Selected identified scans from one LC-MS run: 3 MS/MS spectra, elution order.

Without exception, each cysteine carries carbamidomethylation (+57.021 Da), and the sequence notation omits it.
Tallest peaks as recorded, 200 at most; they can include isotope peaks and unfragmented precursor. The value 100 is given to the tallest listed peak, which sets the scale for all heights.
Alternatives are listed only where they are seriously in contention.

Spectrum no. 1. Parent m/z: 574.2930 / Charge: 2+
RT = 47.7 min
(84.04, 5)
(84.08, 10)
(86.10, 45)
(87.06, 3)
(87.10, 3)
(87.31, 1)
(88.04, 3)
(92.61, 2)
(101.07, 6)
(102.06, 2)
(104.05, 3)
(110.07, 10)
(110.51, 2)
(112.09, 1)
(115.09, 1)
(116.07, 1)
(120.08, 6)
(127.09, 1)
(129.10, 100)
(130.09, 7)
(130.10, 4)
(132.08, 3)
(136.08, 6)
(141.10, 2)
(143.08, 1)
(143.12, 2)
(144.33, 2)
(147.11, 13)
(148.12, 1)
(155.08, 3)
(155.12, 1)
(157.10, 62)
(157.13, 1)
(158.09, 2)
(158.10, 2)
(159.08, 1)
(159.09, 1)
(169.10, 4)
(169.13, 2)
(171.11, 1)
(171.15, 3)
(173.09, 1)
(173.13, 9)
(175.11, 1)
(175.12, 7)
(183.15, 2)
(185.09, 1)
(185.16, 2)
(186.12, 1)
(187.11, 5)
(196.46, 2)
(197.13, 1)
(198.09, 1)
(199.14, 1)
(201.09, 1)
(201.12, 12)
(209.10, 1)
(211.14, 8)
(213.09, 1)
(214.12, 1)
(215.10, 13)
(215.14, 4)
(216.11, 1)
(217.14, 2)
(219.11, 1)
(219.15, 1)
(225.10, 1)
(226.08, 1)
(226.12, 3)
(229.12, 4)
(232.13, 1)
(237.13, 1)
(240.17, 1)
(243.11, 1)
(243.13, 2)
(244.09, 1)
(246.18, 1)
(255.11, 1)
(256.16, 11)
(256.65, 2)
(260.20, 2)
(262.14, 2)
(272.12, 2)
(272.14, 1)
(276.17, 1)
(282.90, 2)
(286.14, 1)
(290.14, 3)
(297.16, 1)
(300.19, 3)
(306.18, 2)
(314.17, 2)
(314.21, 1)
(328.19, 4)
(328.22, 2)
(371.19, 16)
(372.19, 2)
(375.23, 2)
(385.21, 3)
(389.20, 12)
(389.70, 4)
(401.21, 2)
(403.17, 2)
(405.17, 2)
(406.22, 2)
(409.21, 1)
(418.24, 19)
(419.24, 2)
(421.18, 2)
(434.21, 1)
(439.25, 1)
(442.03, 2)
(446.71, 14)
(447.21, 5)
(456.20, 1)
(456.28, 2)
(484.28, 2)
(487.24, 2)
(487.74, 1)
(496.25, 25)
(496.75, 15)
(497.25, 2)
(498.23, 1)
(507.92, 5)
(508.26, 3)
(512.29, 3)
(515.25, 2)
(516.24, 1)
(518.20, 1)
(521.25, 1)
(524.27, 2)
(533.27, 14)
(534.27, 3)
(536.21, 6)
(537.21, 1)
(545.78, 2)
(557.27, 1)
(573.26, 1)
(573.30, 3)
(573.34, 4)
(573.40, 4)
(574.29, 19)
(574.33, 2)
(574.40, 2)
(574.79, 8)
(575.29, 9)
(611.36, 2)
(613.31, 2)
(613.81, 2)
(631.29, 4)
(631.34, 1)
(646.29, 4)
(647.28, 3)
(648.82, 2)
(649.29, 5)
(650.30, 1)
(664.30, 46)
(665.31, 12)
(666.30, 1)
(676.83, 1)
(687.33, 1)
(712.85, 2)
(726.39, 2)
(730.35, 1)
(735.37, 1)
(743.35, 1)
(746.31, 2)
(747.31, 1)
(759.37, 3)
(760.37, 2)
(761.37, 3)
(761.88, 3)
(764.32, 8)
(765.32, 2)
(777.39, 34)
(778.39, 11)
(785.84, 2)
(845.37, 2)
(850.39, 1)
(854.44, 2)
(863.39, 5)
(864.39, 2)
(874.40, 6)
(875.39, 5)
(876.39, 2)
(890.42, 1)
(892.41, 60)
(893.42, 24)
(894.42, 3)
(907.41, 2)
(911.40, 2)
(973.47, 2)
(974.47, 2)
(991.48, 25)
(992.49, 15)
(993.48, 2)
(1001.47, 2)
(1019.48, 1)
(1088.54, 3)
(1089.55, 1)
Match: GVVDIMDRDK (prob. 0.99)
Assigned peaks: 147.11 = y1 +K, 262.14 = y2 +D, 418.24 = y3 +R, 533.27 = y4 +D, 664.30 = y5 +M, 777.39 = y6 +I, 389.20 = y6(2+), 892.41 = y7 +D, 446.71 = y7(2+), 991.48 = y8 +V, 496.25 = y8(2+), 545.78 = y9(2+) +V, 157.10 = b2 +GV, 256.16 = b3 +V, 371.19 = b4 +D, 484.28 = b5 +I, 1001.47 = b9, 130.09 = y1-NH3, 401.21 = y3-NH3, 515.25 = y4-H2O, 516.24 = y4-NH3, 646.29 = y5-H2O, 647.28 = y5-NH3, 759.37 = y6-H2O, 760.37 = y6-NH3, 874.40 = y7-H2O, 875.39 = y7-NH3, 973.47 = y8-H2O, 487.24 = y8-H2O(2+), 129.10 = a2, 456.28 = a5, 574.29 = prec(2+), 171.15 = int. VV-CO, 187.11 = int. VD-CO, 199.14 = int. VV, 201.12 = int. DI-CO, 215.10 = int. VD, 229.12 = int. DI, 272.14 = int. DR, 314.17 = int. VVD, 328.19 = int. VDI, 403.17 = int. MDR, 518.20 = int. MDRD, 84.08 = imm K-NH3, 86.10 = imm L/I, 88.04 = imm D, 104.05 = imm M, 112.09 = imm R-NH3, 87.10 = imm L/I+i, 130.10 = a2+i, 148.12 = y1+i, 158.10 = b2+i, 216.11 = int. VD+i, 372.19 = b4+i, 389.70 = y6(2+)+i, 419.24 = y3+i, 447.21 = y7(2+)+i, 487.74 = y8-H2O(2+)+i, 496.75 = y8(2+)+i, 497.25 = y8(2+)+2i, 534.27 = y4+i, 574.79 = prec(2+)+i, 575.29 = prec(2+)+2i, 665.31 = y5+i, 778.39 = y6+i, 876.39 = y7-NH3+i, 893.42 = y7+i, 894.42 = y7+2i, 974.47 = y8-H2O+i, 992.49 = y8+i, 993.48 = y8+2i

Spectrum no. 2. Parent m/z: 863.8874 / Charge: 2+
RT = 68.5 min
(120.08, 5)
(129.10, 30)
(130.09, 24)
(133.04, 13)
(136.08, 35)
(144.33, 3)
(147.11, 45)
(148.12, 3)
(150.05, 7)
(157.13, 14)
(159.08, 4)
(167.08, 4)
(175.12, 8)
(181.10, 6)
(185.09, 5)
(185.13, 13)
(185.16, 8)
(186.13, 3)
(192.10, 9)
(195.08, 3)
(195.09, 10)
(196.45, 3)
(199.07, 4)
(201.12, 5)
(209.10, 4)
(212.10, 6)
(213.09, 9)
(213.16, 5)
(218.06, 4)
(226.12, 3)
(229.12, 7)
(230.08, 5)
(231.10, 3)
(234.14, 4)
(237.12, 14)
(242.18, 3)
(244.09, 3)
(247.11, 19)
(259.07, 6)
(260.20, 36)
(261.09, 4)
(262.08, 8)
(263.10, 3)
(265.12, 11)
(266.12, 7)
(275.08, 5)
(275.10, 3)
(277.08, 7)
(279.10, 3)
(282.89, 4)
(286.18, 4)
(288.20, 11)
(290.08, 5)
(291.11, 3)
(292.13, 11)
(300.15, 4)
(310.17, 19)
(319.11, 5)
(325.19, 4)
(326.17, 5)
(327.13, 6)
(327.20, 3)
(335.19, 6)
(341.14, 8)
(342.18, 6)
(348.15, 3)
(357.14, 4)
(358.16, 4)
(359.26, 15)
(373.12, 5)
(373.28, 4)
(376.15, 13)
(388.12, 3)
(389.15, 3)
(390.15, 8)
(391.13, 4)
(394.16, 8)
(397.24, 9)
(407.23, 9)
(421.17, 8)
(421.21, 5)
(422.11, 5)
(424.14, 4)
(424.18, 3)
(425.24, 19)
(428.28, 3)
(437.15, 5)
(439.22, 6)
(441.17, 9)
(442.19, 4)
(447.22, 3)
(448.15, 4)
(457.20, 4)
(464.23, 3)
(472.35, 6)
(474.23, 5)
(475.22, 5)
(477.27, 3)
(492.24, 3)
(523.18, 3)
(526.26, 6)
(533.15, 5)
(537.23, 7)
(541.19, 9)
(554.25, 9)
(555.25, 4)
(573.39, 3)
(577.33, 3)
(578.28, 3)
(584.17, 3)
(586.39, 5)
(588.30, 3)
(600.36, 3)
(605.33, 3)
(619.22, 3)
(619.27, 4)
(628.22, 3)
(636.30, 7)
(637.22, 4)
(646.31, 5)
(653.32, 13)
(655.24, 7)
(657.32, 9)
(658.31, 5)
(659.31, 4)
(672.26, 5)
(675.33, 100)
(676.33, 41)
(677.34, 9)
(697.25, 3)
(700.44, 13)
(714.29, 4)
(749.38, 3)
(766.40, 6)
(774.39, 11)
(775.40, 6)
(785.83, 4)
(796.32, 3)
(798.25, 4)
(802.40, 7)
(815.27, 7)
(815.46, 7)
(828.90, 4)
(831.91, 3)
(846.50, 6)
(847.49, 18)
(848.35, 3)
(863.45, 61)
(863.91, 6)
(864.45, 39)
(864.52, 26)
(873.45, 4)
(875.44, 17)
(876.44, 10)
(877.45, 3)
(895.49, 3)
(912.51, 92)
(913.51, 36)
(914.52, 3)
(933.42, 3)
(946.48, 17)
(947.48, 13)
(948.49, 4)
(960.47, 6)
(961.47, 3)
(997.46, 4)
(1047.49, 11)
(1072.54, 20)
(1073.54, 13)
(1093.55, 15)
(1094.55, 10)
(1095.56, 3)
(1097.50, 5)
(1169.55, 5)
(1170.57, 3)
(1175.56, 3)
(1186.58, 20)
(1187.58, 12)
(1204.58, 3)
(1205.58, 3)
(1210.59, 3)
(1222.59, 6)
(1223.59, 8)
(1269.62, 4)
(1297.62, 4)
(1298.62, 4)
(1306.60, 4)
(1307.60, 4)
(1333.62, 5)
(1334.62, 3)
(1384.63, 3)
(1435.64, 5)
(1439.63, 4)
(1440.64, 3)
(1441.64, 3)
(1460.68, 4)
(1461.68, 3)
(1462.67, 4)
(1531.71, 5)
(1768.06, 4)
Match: YTEM[Oxidation]NCPDNNLVIK (prob. 0.90)
Assigned peaks: 147.11 = y1 +K, 260.20 = y2 +I, 359.26 = y3 +V, 472.35 = y4 +L, 586.39 = y5 +N, 700.44 = y6 +N, 815.46 = y7 +D, 912.51 = y8 +P, 1072.54 = y9 +C, 1186.58 = y10 +N, 1333.62 = y11 +M[Oxidation], 1462.67 = y12 +E, 265.12 = b2 +YT, 394.16 = b3 +E, 541.19 = b4 +M[Oxidation], 655.24 = b5 +N, 815.27 = b6 +C, 129.10 = y1-H2O, 130.09 = y1-NH3, 242.18 = y2-H2O, 895.49 = y8-NH3, 1169.55 = y10-NH3, 1269.62 = y11-CH4SO, 658.31 = y11-H2O(2+), 247.11 = b2-H2O, 376.15 = b3-H2O, 523.18 = b4-H2O, 637.22 = b5-H2O, 798.25 = b6-NH3, 237.12 = a2, 327.13 = int. PDN, 327.20 = int. NLV, 342.18 = int. NNL, 373.12 = int. CPD, 391.13 = int. EM[Oxidation]N, 422.11 = int. M[Oxidation]NC, 441.17 = int. PDNN, 457.20 = int. DNNL, 554.25 = int. PDNNL, 653.32 = int. PDNNLV, 133.04 = imm C(cam), 136.08 = imm Y, 148.12 = y1+i, 555.25 = int. PDNNL+i, 913.51 = y8+i, 914.52 = y8+2i, 1073.54 = y9+i, 1187.58 = y10+i, 1334.62 = y11+i

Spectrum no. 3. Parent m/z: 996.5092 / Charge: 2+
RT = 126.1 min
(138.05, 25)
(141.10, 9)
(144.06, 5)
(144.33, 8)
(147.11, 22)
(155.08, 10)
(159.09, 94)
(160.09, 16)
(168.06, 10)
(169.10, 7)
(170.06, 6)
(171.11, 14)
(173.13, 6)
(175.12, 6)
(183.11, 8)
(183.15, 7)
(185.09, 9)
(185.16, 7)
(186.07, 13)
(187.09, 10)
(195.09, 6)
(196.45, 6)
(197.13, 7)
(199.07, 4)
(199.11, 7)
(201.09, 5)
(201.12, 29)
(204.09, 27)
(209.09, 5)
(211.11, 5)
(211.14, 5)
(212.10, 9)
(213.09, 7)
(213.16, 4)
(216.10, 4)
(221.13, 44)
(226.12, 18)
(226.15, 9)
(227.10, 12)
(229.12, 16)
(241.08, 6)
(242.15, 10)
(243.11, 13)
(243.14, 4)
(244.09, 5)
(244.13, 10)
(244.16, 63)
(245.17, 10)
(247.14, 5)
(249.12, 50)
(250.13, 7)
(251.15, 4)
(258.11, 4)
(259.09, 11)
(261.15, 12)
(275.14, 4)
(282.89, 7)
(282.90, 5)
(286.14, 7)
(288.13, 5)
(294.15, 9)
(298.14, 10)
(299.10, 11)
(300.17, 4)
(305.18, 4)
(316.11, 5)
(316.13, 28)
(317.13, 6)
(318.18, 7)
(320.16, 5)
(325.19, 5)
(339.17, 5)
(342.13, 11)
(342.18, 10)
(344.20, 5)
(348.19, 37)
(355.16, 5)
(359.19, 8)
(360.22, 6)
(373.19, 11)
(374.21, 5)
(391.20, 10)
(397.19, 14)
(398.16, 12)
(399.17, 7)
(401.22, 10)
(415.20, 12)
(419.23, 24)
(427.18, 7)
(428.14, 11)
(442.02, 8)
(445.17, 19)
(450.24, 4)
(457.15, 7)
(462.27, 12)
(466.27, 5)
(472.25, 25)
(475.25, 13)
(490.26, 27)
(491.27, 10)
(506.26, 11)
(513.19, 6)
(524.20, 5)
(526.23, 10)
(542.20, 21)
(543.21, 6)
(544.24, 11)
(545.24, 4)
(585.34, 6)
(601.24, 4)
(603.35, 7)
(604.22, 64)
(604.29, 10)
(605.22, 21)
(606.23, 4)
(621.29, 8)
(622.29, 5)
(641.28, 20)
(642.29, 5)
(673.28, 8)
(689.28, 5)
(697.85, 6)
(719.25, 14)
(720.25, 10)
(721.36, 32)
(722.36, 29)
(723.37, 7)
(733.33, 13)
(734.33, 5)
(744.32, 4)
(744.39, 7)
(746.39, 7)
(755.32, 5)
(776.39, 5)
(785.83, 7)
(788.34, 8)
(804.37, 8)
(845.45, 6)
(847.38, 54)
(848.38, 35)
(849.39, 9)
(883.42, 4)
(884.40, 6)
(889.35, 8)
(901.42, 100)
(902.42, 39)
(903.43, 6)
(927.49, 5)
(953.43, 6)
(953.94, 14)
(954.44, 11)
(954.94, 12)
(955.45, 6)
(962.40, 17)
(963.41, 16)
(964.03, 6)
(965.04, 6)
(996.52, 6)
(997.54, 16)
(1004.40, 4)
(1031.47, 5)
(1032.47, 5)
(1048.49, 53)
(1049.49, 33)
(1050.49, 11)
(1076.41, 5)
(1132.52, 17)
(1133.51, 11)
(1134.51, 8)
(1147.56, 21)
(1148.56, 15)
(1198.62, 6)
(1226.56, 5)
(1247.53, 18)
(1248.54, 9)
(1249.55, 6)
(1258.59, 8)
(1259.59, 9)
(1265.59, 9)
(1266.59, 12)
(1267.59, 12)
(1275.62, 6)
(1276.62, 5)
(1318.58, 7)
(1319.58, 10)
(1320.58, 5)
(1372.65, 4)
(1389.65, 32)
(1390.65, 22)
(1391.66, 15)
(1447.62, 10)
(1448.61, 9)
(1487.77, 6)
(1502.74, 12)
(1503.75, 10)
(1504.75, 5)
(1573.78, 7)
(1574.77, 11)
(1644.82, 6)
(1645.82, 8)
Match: TFVAAINQVFPAEEDVNK (prob. 0.99)
Assigned peaks: 147.11 = y1 +K, 261.15 = y2 +N, 360.22 = y3 +V, 475.25 = y4 +D, 604.29 = y5 +E, 733.33 = y6 +E, 804.37 = y7 +A, 901.42 = y8 +P, 1048.49 = y9 +F, 1147.56 = y10 +V, 1275.62 = y11 +Q, 1389.65 = y12 +N, 1502.74 = y13 +I, 1573.78 = y14 +A, 1644.82 = y15 +A, 249.12 = b2 +TF, 348.19 = b3 +V, 419.23 = b4 +A, 490.26 = b5 +A, 603.35 = b6 +I, 845.45 = b8 +NQ, 243.14 = y2-H2O, 244.13 = y2-NH3, 883.42 = y8-H2O, 884.40 = y8-NH3, 1031.47 = y9-NH3, 1258.59 = y11-NH3, 401.22 = b4-H2O, 472.25 = b5-H2O, 585.34 = b6-H2O, 927.49 = b9-NH3, 221.13 = a2, 462.27 = a5, 242.15 = int. VAA, 298.14 = int. PAE, 318.18 = int. FVA, 342.18 = int. NQV, 344.20 = int. VFP, 427.18 = int. PAEE, 542.20 = int. PAEED, 250.13 = b2+i, 491.27 = b5+i, 543.21 = int. PAEED+i, 734.33 = y6+i, 902.42 = y8+i, 903.43 = y8+2i, 1032.47 = y9-NH3+i, 1049.49 = y9+i, 1050.49 = y9+2i, 1148.56 = y10+i, 1259.59 = y11-NH3+i, 1276.62 = y11+i, 1390.65 = y12+i, 1391.66 = y12+2i, 1503.75 = y13+i, 1504.75 = y13+2i, 1574.77 = y14+i, 1645.82 = y15+i

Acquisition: Organism(s): Sparus aurata. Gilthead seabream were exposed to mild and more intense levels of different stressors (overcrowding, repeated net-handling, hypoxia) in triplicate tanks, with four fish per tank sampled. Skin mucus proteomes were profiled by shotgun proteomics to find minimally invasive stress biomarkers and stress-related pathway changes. Sample details: material: skin mucus; treatment: hypoxia. Protein cleavage by trypsin. MS/MS acquired on Q Exactive.